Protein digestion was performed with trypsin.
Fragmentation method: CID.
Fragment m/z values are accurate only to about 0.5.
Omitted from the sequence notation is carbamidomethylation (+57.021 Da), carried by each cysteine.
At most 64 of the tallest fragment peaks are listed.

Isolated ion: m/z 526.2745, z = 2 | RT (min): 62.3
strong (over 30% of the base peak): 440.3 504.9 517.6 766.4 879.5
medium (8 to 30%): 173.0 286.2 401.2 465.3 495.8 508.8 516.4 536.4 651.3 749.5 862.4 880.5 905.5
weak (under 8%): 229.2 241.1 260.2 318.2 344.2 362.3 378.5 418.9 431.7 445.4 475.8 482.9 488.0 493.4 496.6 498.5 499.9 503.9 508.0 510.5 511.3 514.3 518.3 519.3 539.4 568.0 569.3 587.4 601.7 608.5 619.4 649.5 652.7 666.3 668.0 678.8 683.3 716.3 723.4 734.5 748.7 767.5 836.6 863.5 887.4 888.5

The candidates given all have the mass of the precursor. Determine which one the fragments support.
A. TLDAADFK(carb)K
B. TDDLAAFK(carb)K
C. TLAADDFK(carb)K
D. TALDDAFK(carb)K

Answer: D (TALDDAFK(carb)K). Count the b and y ions that match: 9 for A, 9 for B, 9 for C and 15 for D.

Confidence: 0.90
Peak assignments: b2 = 173.0, b3 = 286.2, y2 = 318.2, b4 = 401.2, y7++ = 440.3, y3 = 465.3, b5 = 516.4, p-H2O++ = 517.6, y4 = 536.4, b6-H2O = 569.3, b6 = 587.4, y5 = 651.3, b7-H2O = 716.3, b7 = 734.5, y6 = 766.4, y6 M+1 = 767.5, y7-NH3 = 862.4, y7-NH3 M+1 = 863.5, y7 = 879.5, y7 M+1 = 880.5, b8-H2O = 887.4, b8-NH3 = 888.5, b8 = 905.5